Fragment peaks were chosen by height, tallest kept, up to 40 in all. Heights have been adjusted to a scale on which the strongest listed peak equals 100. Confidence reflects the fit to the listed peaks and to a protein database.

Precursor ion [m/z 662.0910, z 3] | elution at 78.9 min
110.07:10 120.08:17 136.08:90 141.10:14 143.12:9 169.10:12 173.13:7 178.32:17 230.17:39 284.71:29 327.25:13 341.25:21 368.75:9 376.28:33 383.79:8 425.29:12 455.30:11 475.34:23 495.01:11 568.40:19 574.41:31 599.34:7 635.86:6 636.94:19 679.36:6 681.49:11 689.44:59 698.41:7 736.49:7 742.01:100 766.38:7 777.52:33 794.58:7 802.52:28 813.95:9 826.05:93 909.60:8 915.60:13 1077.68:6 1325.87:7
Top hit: GLYPAPLK[TMT6plex]IIDVVK[TMT6plex], 99%
Monoisotopic mass: 1983.2538 Da; Error: -1.3 ppm; Backbone bonds with an ion: 10 of 13; Protein: Trifunctional enzyme subunit alpha, mitochondrial (HADHA, P40939); Protein positions: 296-309; Protein's organism: Homo sapiens
Peak annotations:
110.07 10 ?
120.08 17 ?
136.08 90 imm(Y)
141.10 14 int. PA-28
143.12 9 a2
169.10 12 int. PA
173.13 7 ?
178.32 17 ?
230.17 39 cleaved tag
284.71 29 ?
327.25 13 ?
341.25 21 ?
368.75 9 ?
376.28 33 y1
383.79 8 ?
425.29 12 ?
455.30 11 ?
475.34 23 y2
495.01 11 ?
568.40 19 int. PLK[TMT6plex]
574.41 31 y3
599.34 7 ?
635.86 6 ?
636.94 19 y7^2
679.36 6 ?
681.49 11 int. PLK[TMT6plex]I
689.44 59 y4
698.41 7 ?
736.49 7 int. PAPLK[TMT6plex]
742.01 100 y9^2
766.38 7 ?
777.52 33 y10^2
794.58 7 int. PLK[TMT6plex]II
802.52 28 y5
813.95 9 ?
826.05 93 y11^2
909.60 8 int. PLK[TMT6plex]IID
915.60 13 y6
1077.68 6 ?
1325.87 7 ?

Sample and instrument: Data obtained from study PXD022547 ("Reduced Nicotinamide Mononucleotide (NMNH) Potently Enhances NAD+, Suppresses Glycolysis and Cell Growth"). This one is from Homo sapiens. Proteolysis was carried out with trypsin. Precursors were fragmented using HCD; instrument: Orbitrap Fusion Lumos.